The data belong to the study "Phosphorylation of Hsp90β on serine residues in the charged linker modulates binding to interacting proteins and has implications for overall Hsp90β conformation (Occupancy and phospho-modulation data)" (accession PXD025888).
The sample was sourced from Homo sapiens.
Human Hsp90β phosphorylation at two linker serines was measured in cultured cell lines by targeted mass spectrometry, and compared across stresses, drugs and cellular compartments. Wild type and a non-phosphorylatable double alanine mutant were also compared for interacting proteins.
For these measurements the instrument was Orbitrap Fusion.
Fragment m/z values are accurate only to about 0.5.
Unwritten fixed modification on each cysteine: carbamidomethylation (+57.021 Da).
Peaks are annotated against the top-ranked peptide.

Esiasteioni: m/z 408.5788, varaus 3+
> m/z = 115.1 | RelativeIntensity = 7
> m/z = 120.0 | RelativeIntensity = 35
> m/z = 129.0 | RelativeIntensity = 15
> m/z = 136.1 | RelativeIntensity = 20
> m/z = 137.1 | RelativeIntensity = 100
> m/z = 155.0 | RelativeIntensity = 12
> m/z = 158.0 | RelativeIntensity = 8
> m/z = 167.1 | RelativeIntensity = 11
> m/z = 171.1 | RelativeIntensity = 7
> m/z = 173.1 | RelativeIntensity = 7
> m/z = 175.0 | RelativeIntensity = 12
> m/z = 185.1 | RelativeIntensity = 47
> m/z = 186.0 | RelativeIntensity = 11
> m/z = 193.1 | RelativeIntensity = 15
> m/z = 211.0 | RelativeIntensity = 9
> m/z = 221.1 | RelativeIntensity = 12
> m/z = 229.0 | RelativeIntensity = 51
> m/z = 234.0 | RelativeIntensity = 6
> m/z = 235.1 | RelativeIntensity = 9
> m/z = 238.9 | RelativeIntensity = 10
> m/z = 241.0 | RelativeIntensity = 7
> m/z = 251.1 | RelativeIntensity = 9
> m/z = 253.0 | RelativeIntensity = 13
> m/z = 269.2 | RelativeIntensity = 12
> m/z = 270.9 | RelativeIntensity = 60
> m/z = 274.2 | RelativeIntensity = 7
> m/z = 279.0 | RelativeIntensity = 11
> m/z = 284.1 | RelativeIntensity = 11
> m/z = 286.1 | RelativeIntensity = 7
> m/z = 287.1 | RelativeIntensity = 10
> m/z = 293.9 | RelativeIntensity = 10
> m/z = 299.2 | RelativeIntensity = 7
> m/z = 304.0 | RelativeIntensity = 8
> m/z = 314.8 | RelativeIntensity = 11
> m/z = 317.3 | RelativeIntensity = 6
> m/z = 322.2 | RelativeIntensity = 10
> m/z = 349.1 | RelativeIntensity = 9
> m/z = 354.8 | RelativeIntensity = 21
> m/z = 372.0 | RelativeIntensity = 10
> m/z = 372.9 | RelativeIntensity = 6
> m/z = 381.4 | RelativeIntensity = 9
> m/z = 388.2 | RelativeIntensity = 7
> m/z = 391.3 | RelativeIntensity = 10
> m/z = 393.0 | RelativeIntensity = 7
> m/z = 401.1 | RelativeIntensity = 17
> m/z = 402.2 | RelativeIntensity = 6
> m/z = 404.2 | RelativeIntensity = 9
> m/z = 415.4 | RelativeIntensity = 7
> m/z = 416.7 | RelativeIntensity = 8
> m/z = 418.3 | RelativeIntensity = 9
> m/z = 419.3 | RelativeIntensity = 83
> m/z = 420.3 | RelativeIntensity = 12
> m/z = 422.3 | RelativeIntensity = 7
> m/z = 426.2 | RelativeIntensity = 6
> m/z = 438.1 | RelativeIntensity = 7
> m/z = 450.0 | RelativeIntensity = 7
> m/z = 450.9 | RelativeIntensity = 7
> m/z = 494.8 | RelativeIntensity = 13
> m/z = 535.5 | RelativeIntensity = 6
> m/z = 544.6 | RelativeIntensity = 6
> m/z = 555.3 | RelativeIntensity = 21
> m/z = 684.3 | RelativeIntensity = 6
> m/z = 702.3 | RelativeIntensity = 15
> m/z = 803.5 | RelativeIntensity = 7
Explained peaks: 185.1 y1 | 322.2 y2 | 419.3 y3 | 555.3 y4 | 702.3 y5 | 235.1 y5+++ | 803.5 y6 | 494.8 y8++ | 167.1 y1-H2O | 304.0 y2-H2O | 401.1 y3-H2O | 404.2 b4-NH3 | 120.0 Imm-F | 420.3 y3 13C
First choice: K(+8.01)VANTFK(+8.01)PHR(+10.01), very strong
Modified residues: a heavy SILAC label on K1, a heavy SILAC label on K7 and a heavy SILAC label on R10
Elemental formula: C36[13C]18H88N10[15N]8O13
Calculated mass: 1222.7145 Da
Mass error: +0.1 ppm
Bond coverage: 7 of 9
From protein: TIR domain-containing adapter molecule 1 (TICAM1, Q8IUC6)
Location: 523-532
Species: Homo sapiens
Observed mass: 1222.715 Da
Residues whose order the peaks leave open: K1-V2, A3-N4